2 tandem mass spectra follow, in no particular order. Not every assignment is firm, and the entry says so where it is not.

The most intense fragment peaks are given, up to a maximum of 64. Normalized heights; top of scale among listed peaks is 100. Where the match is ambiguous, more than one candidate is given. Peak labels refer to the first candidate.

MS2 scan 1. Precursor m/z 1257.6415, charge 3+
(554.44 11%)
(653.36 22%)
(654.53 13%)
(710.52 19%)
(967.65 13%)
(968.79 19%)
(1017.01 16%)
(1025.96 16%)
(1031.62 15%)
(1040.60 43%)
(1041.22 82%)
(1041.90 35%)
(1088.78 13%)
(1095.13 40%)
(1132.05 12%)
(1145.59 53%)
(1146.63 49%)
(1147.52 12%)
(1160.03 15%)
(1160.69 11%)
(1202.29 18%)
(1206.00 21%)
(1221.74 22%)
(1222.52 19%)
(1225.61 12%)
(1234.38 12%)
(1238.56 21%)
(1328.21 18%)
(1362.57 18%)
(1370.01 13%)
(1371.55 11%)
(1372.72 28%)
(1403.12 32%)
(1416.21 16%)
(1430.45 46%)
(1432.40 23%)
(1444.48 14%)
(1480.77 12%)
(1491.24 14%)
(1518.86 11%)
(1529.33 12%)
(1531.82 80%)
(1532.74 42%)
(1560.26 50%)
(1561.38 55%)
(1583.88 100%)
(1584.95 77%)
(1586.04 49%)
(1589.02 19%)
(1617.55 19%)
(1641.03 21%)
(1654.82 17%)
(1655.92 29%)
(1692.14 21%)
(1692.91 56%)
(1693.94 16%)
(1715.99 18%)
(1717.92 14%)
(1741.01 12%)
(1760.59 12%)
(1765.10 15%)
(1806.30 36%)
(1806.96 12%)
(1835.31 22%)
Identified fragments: 1031.62: y9 | 1088.78: y10 +G | 1145.59: y11 +G | 1583.88: y15 | 1654.82: y16 +A | 1040.60: y20^2+ | 1403.12: y26^2+ | 1206.00: y33^3+ | 710.52: b6 | 967.65: b8 +PC[Carbamidomethyl] | 1531.82: b13 | 1715.99: b31^2+ | 1146.63: y11 13C | 1532.74: b13 13C | 1584.95: y15 13C
Rank 1: [Carbamidomethyl]-VPITQNPC[Carbamidomethyl]PPLKEC[Carbamidomethyl]PPC[Carbamidomethyl]AAPDLLGGPSVFIFPPK (0.25); alternatively VPITQNPC[Carbamidomethyl]PPLKE[Carbamidomethyl]C[Carbamidomethyl]PPC[Carbamidomethyl]AAPDLLGGPSVFIFPPK (0.10)

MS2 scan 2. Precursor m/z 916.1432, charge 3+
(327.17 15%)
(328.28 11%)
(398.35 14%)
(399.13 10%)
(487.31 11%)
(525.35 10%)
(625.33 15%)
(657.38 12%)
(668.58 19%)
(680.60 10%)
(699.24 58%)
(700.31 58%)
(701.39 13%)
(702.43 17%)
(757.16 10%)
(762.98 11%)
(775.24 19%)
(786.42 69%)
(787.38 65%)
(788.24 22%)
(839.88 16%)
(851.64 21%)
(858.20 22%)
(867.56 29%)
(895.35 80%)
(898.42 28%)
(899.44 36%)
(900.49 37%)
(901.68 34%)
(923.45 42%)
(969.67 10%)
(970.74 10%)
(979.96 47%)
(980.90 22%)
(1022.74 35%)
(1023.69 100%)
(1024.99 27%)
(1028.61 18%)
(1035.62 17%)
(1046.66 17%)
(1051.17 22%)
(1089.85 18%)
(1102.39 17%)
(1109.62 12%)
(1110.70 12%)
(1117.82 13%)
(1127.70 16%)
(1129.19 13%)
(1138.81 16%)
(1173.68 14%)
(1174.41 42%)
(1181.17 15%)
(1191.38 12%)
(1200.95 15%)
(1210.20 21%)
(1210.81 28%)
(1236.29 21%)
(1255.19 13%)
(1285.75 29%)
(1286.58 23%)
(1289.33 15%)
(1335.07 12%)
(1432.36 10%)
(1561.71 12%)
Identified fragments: 786.42: y14^2+ | 979.96: y18^2+ | 1174.41: y21^2+ or b21^2+
Rank 1: LERIQ[Deamidated]FVGAC[Carbamidomethyl]NPPTDPGRKPLSHR (0.35)

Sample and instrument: The sample was sourced from Mus musculus. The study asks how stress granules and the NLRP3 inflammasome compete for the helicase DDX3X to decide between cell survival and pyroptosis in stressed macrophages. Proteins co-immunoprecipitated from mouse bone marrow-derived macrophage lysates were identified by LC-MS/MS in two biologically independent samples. Cleavage enzyme: trypsin. What were the spectra measured on? Q Exactive. Fragment masses are of low resolution, good to about 0.5 m/z.